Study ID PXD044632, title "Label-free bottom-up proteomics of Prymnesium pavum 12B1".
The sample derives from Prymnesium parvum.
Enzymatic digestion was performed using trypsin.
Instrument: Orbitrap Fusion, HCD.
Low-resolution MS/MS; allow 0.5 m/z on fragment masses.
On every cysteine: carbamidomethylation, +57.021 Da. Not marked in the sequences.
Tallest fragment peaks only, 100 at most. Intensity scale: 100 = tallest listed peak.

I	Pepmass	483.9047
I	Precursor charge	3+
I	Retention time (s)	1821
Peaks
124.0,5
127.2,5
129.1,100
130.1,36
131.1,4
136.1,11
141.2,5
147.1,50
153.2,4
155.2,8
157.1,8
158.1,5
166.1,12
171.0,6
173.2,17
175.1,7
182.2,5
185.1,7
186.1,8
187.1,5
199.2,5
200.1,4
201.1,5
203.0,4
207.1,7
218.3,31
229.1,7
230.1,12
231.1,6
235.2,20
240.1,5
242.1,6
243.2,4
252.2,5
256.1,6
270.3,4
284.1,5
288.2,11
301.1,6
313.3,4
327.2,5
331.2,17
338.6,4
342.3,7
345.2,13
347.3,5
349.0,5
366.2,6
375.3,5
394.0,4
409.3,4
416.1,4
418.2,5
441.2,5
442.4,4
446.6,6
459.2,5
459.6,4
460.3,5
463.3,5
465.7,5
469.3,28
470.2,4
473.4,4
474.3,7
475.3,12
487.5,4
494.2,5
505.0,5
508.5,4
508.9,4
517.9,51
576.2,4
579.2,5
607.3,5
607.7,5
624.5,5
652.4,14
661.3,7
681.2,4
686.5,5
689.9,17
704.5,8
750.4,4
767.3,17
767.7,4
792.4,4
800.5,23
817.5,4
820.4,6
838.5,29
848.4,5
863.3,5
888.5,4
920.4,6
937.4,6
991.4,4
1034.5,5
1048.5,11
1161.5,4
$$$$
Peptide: AGGDDPHNNLQLAK
Estimated probability: 0.99
Modifications: none
Precursor mass error: -5.9 ppm
Matched intensity: 43%
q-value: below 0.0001
Protein match: Transcriptional regulatory protein (AB1Y20_017623, A0AB34JL21)
Order not shown by the fragments: N9-L10
Assignments: 147.1 (y1 +K) | 218.3 (y2 +A) | 331.2 (y3 +L) | 166.1 (y3 2+) | 230.1 (y4 2+ +Q) | 686.5 (y6 +NL) | 800.5 (y7 +N) | 937.4 (y8 +H) | 469.3 (y8 2+) | 517.9 (y9 2+ +P) | 661.3 (y12 2+ +GDD) | 689.9 (y13 2+ +G) | 129.1 (b2 +AG) | 186.1 (b3 +G) | 301.1 (b4 +D) | 416.1 (b5 +D) | 991.4 (b10) | 201.1 (y2-NH3) | 652.4 (b13 2+ or y12-H2O 2+)